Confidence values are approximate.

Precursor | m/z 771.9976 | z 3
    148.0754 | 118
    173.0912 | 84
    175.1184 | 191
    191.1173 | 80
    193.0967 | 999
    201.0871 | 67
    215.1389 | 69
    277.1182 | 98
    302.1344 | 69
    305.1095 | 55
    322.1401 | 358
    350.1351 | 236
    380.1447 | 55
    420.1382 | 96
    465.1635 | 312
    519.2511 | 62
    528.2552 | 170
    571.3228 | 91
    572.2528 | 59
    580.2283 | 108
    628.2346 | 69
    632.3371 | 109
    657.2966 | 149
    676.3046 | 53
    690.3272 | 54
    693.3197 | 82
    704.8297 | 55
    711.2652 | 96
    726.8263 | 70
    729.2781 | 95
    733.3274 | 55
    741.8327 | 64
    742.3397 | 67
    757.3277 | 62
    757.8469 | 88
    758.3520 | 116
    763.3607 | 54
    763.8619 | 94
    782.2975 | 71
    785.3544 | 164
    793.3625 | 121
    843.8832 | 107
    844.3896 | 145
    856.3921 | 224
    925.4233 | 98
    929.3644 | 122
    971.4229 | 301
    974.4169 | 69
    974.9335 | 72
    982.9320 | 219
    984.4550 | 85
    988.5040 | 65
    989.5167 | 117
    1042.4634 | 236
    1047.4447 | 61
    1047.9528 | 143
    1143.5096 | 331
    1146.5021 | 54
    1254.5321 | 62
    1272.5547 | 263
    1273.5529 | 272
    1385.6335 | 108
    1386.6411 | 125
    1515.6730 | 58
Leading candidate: (+57.02)-YEDYTAEIETADAQESHER (confidence 0.70) / YE(+57.02)DYTAEIETADAQESHER (confidence 0.15) / something unlisted (confidence 0.15)
Same sequence; the site is what is uncertain.
Peaks accounted for, taking the likeliest candidate: int(TA) (173.09), y1 (175.12), a1 (193.10), int(AE) (201.09), int(TAE) (302.13), a2 (322.14), b2 (350.14), int(DYT) (380.14), b3 (465.16), y4 (528.26), y10^2 (572.25), b4 (628.23), y5 (657.30), y12^2 (693.32), b5-H2O (711.27), b5 (729.28), y13^2 (757.85), y13^2 isotope (758.35), b6-H2O (782.30), y6 (785.35), y14^2 (793.36), y15^2 (843.88), y15^2 isotope (844.39), y7 (856.39), y16^2 (925.42), b7 (929.36), y8 (971.42), y17-NH3^2 (974.42), y17^2 (982.93), y9 (1042.46), y18^2 (1047.44), y18^2 isotope (1047.95), y10 (1143.51), b10-H2O (1254.53), y11 (1272.55), y11 isotope (1273.55), y12 (1385.63), y12 isotope (1386.64)

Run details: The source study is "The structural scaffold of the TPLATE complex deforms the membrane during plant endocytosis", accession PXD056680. The specimen is from Arabidopsis thaliana. Digestion of the proteins employed trypsin.